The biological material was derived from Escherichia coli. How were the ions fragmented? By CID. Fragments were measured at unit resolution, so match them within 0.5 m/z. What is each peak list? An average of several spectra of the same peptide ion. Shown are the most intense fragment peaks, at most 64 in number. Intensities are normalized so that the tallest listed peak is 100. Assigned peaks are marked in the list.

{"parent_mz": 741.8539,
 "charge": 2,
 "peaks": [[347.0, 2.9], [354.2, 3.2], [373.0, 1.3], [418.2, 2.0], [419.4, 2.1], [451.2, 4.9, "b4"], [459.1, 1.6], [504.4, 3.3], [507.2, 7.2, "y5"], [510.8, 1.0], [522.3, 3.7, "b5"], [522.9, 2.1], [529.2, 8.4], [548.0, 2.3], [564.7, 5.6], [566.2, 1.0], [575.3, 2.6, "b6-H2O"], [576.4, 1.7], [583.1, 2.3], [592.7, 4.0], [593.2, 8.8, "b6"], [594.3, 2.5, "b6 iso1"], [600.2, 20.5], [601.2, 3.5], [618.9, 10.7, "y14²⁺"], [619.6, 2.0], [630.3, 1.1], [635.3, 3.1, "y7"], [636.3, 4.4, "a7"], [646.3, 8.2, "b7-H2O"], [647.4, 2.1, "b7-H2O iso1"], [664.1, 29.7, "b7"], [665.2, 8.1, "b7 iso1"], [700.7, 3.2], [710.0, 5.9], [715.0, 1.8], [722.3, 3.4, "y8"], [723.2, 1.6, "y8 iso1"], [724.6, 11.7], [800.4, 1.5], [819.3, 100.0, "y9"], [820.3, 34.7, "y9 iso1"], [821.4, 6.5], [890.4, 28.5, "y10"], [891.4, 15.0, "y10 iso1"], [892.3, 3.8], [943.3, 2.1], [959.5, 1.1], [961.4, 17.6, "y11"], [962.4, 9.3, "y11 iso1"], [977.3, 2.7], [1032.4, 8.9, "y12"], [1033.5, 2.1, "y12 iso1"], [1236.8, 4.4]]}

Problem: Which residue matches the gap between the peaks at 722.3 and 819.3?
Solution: gap=97.0; residue=proline (P); residue mass=97.1

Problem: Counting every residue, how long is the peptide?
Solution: Peptide length = 16 residues.

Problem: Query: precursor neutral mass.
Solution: 1481.693 Da, found by subtracting 1.00728 from the m/z and multiplying the difference by 2.

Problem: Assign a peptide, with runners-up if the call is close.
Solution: FVGM(+15.99)AAAPSGASTGSR
Certainty: 0.99

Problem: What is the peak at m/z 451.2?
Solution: It is b4 at m/z 451.2: the first 4 residues (FVGM), charge 1+.

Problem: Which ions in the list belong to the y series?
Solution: y5, y7, y8, y9, y10, y11, y12 and y14.

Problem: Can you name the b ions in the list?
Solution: b4, b5, b6 and b7.